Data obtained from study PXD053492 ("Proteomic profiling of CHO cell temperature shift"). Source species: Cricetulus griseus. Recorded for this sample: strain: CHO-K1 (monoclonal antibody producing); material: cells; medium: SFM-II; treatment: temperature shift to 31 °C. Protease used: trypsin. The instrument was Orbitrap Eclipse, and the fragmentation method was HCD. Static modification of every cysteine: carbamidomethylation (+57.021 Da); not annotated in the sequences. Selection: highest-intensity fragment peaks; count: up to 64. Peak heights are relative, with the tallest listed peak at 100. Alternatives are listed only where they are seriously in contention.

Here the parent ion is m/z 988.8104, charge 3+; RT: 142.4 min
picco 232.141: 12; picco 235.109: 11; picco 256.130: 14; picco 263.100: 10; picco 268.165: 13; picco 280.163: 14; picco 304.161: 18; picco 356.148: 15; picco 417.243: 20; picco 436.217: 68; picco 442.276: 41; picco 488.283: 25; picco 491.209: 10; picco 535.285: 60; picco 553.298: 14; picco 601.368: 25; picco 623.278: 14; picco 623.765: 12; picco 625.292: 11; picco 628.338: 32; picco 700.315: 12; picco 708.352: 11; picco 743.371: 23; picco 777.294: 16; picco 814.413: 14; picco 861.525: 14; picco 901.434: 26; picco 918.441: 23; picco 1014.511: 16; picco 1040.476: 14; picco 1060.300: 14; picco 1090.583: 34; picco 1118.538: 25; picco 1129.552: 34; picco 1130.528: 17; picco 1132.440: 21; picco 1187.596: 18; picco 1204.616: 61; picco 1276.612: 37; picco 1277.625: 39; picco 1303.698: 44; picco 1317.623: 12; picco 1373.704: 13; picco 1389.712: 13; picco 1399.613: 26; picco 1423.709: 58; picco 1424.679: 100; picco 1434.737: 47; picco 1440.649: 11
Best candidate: FDLDGDNPEEIATIMVNNDFILAIER, probability 0.99
Elemental formula: C130H202N32O45S; Calculated monoisotopic mass: 2963.4223 Da; Explained intensity: 32%; Backbone bonds with an ion: 13 of 25; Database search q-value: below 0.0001; Stretches of unproven order: F1-D2, L3-D4, G5-N7, P8-E10, I11-I14, N18-D19, F20-I21, E25-R26
Annotation:
a2: 235.109
b2: 263.100
y2: 304.161
y3: 417.243
y4: 488.283
b4: 491.209
y5: 601.368
b7: 777.294
y7: 861.525
y9: 1090.583
b10: 1132.440
y10-NH3: 1187.596
y10: 1204.616
y11: 1303.698
b13-H2O: 1399.613
y12: 1434.737